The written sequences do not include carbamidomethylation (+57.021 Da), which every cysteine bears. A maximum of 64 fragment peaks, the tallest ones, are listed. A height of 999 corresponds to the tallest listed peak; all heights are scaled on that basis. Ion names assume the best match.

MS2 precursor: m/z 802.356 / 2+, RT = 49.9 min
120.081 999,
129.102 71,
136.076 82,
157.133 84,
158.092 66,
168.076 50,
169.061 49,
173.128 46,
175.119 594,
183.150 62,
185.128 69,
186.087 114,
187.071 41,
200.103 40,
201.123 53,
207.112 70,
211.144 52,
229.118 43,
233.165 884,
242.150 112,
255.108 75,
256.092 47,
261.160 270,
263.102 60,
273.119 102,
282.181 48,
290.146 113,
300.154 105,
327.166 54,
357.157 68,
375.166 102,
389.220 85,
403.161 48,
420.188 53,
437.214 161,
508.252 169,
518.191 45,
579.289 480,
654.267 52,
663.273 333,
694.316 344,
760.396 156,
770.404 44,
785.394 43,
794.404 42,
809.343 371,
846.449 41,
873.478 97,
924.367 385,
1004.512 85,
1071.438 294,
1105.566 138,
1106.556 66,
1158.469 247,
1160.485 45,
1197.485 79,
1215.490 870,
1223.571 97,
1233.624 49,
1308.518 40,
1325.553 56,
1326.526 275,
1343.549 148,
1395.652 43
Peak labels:
ion	m/z
imm(F)	120.081
y1-NH3	158.092
y1	175.119
internal QG	186.087
internal DA	187.071
a2	233.165
internal LQ	242.150
b2	261.160
internal FD	263.102
y2-NH3	273.119
y2	290.146
b3	389.220
y3-NH3	420.188
y3	437.214
y4	508.252
y5	579.289
y12-H2O(2+)	663.273
y6	694.316
y7	809.343
y8	924.367
y9	1071.438
y10	1158.469
y11-H2O	1197.485
y11	1215.490
y12-NH3	1326.526
y12	1343.549
Peptide call: FLQGSFDDDAAFDR
Probability: 99%
Calculated mass: 1602.6951 Da; Matched intensity: 76%; Cleavages seen: 12 of 13; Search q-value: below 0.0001; From protein: Glucose-6-phosphate 1-dehydrogenase (zwf, Q0RH17); Protein positions: 103-116; Species: Frankia alni; Observed mass: 1602.697 Da; Residues whose order the peaks leave open: F1-L2

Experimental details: Species: Frankia alni ACN14a. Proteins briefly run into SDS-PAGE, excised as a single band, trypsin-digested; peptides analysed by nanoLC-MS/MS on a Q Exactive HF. The sample: strain: ACN14a. The proteins were cleaved with trypsin.